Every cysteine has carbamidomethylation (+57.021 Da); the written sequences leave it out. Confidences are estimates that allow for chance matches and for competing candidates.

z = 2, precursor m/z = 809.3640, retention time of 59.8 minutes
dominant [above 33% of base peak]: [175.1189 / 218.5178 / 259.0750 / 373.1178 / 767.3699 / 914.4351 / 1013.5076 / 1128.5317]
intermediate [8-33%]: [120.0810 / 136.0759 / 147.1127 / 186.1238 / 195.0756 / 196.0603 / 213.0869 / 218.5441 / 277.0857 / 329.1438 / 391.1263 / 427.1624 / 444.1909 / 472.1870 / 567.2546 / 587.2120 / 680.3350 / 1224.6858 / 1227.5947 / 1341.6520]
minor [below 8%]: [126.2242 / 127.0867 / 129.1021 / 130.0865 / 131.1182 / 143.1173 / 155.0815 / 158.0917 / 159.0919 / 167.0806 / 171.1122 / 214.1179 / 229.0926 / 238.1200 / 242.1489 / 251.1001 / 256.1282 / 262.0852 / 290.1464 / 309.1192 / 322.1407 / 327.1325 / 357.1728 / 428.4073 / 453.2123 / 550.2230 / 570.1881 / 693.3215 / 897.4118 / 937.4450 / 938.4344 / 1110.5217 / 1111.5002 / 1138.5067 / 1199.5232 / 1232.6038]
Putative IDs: {"EM(+15.99)NVDVFSLNYDR": "99%"}
Formula: C69H104N18O25S; Calculated monoisotopic mass: 1616.7141 Da; Precursor error: -0.4 ppm; Share of listed intensity explained: 66%; Bond coverage: 11 of 12; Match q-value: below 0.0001; Measured neutral mass: 1616.713 Da
Peak assignments: 175.1189 -> y1 | 290.1464 -> y2 | 453.2123 -> y3 | 567.2546 -> y4 | 680.3350 -> y5 | 767.3699 -> y6 | 914.4351 -> y7 | 1013.5076 -> y8 | 1128.5317 -> y9 | 1227.5947 -> y10 | 1341.6520 -> y11 | 277.0857 -> b2 | 391.1263 -> b3 | 158.0917 -> y1-NH3 | 550.2230 -> y4-NH3 | 897.4118 -> y7-NH3 | 1110.5217 -> y9-H2O | 1111.5002 -> y9-NH3 | 213.0869 -> b2-CH4SO | 259.0750 -> b2-H2O | 327.1325 -> b3-CH4SO | 373.1178 -> b3-H2O | 472.1870 -> b4-H2O | 587.2120 -> b5-H2O | 186.1238 -> NV-CO internal | 214.1179 -> NV internal | 262.0852 -> M(+15.99)N internal | 329.1438 -> NVD internal | 120.0810 -> immonium F | 136.0759 -> immonium Y

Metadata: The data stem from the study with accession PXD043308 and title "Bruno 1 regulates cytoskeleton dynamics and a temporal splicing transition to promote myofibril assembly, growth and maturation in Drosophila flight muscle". The biological source of the sample is Drosophila melanogaster. Sample details: material: flight muscle. Proteolytic enzyme: trypsin. Acquisition details: instrument Q Exactive HF, fragmentation HCD.